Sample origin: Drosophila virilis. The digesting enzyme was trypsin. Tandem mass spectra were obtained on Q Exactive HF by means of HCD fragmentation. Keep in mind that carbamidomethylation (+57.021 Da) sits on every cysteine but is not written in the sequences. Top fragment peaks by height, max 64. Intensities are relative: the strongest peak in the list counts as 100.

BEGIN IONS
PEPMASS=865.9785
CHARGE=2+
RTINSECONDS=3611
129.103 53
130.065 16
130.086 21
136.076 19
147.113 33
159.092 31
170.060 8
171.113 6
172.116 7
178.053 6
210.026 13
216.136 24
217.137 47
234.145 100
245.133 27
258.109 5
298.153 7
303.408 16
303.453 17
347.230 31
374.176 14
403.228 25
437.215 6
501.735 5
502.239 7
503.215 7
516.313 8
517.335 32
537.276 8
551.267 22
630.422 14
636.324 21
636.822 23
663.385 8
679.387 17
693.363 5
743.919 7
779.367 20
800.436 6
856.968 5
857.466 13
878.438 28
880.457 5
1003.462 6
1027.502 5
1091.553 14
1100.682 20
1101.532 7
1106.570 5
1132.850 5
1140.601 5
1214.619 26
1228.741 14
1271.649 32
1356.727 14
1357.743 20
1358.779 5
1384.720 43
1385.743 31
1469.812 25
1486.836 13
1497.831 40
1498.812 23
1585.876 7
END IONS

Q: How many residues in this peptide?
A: It contains 15 residues.

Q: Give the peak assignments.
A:
m/z 129.103: y1-H2O
m/z 130.086: y1-NH3
m/z 147.113: y1
m/z 171.113: int LG
m/z 216.136: y2-H2O
m/z 217.137: a2
m/z 234.145: y2
m/z 245.133: b2
m/z 258.109: int EQ
m/z 347.230: y3
m/z 374.176: b3
m/z 501.735: b8^2
m/z 503.215: b4
m/z 517.335: y5
m/z 551.267: b9^2
m/z 630.422: y6
m/z 636.324: b11^2
m/z 636.822: b11^2 M+1
m/z 679.387: y12^2
m/z 743.919: y13^2
m/z 856.968: prec-H2O^2
m/z 857.466: prec-NH3^2
m/z 1100.682: y10
m/z 1101.532: b9
m/z 1214.619: b10
m/z 1228.741: y11
m/z 1271.649: b11
m/z 1356.727: a12
m/z 1384.720: b12
m/z 1469.812: y13-NH3
m/z 1486.836: y13
m/z 1497.831: b13

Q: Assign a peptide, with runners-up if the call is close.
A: MLEEQSQRVLGLISK [near certain, 99%]

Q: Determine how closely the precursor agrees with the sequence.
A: The error is +1.6 ppm relative to the theoretical m/z of 865.9771.

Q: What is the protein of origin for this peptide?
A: Exosome complex component 10 homolog (Dvir\GJ23053, B4M173), residues 73 to 87.